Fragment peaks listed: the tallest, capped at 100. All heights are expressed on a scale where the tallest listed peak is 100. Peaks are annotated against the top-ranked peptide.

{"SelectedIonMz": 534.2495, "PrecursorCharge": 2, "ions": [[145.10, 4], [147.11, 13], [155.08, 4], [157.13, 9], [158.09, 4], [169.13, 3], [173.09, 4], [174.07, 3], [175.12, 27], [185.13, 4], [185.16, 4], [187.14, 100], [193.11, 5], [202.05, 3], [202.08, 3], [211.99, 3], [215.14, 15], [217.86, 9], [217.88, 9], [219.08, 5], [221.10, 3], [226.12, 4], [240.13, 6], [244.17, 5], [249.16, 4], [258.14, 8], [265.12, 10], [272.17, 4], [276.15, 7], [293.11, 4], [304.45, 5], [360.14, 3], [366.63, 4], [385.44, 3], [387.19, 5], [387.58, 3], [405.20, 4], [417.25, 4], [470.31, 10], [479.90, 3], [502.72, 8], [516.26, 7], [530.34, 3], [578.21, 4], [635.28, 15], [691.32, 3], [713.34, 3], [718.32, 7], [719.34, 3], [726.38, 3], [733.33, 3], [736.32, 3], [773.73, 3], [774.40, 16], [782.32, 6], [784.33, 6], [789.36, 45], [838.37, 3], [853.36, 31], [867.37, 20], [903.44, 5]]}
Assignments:
y1 +K 147.11
y2 +E 276.15
y3 +E 405.20
y5 +TE 635.28
y6 +M(ox) 782.32
y7 +A 853.36
b2 +TL 215.14
y2-H2O 258.14
y3-H2O 387.19
y6-CH4SO 718.32
y7-CH4SO 789.36
a2 187.14
LA-CO internal 157.13
LA internal 185.13
AM(ox) internal 219.08
TEE internal 360.14
Likeliest peptide: TLAM(ox)TEEEK, confident, 99%
Monoisotopic mass: 1066.4852 Da | Mass error: -0.7 ppm | Share of listed intensity explained: 53% | Cleavages seen: 6 of 8 | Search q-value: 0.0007 | Protein match: Elongation factor Tu, mitochondrial (TUFM, P49411) | Location: 442-450 | Organism: Homo sapiens | Observed mass: 1066.484 Da | Peptide ends: one end was not made by the enzyme | Order not shown by the fragments: T1-L2, T5-E6

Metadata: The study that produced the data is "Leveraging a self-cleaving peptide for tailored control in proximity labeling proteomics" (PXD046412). This sample is of Homo sapiens origin. Recorded for this sample: material: cells; extract: streptavidin pull-down of biotinylated proteins. Proteins were proteolysed with trypsin. The mass spectrometer used for acquisition was Q Exactive HF. Peaks come from MaxQuant's processed lists, in which most multiply charged fragments are given as 1+.